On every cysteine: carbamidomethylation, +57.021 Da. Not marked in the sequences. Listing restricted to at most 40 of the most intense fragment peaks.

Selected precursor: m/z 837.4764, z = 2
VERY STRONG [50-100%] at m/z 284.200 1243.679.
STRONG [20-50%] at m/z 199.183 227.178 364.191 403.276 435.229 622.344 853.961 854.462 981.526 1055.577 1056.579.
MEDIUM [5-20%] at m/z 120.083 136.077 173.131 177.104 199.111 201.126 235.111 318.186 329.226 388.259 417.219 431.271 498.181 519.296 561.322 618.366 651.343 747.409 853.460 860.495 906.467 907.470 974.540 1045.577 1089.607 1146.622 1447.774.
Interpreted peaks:
120.083: immonium F
199.111: int. PT
199.183: a2
227.178: b2
284.200: b3
318.186: int. LGF
403.276: a4
417.219: int. FPTA
431.271: b4
519.296: y5
618.366: y6
622.344: y12^2+
747.409: y7
860.495: y8
974.540: y9
1045.577: y10
1056.579: b10
1146.622: y11
1243.679: y12
1447.774: y14
Sequence: LLGFPTANIEVTSGVR (confident, 99%)
Mods: none; Calculated monoisotopic mass: 1672.9148 Da; Share of listed intensity explained: 61%; Bond coverage: 10 of 15; Order not shown by the fragments: T12-R16
Another precursor seems to contribute: SLYAIPGTPPDLLDPPKGDAFAPR [z=3] - b2 201.126, b3 364.191, b4 435.229, y5 561.322, y10 1055.577

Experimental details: Conditions of this sample: material: bacterial cells; medium: meat simulation medium; time: exponential growth phase. Protease: trypsin. Mass spectrometer: Q Exactive HF-X. Fragmentation method: HCD.